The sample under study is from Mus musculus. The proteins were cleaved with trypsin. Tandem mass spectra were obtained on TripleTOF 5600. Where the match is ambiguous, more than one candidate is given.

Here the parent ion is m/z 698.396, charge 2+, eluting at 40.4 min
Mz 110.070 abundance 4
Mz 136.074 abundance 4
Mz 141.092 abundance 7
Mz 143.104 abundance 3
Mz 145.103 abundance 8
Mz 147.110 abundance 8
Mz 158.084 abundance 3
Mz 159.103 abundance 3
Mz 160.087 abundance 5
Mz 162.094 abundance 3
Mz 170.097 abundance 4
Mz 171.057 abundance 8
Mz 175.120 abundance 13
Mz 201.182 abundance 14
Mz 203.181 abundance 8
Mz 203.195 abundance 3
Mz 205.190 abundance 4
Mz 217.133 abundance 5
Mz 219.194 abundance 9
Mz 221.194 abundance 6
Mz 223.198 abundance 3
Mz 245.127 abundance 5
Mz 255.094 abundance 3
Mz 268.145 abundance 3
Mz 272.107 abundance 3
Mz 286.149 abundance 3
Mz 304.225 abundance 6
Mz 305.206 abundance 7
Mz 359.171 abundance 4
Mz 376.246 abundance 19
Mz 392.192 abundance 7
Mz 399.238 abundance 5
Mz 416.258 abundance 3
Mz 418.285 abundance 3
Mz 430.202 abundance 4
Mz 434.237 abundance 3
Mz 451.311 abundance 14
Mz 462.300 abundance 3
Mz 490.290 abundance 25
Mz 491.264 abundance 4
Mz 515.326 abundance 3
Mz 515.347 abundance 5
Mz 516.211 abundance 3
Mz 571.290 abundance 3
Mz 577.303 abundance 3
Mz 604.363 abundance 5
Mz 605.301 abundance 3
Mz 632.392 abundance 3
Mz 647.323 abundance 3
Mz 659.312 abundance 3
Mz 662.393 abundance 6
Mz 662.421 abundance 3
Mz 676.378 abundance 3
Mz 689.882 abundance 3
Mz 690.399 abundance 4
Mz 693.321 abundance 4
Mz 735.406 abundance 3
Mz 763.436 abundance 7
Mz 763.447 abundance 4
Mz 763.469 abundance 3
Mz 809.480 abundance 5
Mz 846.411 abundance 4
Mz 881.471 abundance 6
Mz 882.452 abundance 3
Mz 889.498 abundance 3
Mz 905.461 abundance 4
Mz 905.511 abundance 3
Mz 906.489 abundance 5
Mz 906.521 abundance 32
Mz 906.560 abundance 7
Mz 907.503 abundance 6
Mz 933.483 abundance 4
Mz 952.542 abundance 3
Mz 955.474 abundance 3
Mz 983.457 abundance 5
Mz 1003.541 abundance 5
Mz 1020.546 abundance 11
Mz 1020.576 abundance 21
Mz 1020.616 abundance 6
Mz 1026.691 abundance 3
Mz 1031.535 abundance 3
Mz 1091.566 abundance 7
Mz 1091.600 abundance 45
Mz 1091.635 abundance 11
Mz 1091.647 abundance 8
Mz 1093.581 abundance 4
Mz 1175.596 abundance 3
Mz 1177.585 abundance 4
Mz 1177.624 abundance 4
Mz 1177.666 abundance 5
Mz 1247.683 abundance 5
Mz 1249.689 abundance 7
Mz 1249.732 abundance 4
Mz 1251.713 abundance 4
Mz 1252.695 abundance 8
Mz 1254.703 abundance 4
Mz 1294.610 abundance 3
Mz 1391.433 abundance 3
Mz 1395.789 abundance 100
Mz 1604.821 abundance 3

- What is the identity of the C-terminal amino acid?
  Arginine (R).

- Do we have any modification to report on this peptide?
  Yes. Present: an iTRAQ 8-plex tag on the N-terminus.

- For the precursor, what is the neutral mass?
  Neutral mass: 1394.777 Da; formula: (m/z − 1.00728) × 2.

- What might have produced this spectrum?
  (itraq8)-ANPFFVLQR [very likely, 90%]

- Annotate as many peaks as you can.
  1395.789 is parent; 906.521 is y7; 490.290 is b2; 1020.576 is y8; 376.246 is b1; 175.120 is y1; 392.192 is internal PFF; 662.393 is y5; 881.471 is b5; 1003.541 is y8-NH3; 809.480 is y6; 399.238 is y3-NH3; 491.264 is internal PFFV; 359.171 is internal NPF; 689.882 is parent-NH3++; 286.149 is y2-NH3; 889.498 is y7-NH3; 515.326 is y4; 416.258 is y3; 462.300 is a2

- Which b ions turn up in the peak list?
  b1, b2 and b5.

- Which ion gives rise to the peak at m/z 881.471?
  The identity of the m/z 881.471 peak is b5: the first 5 residues (ANPFF), charge 1+.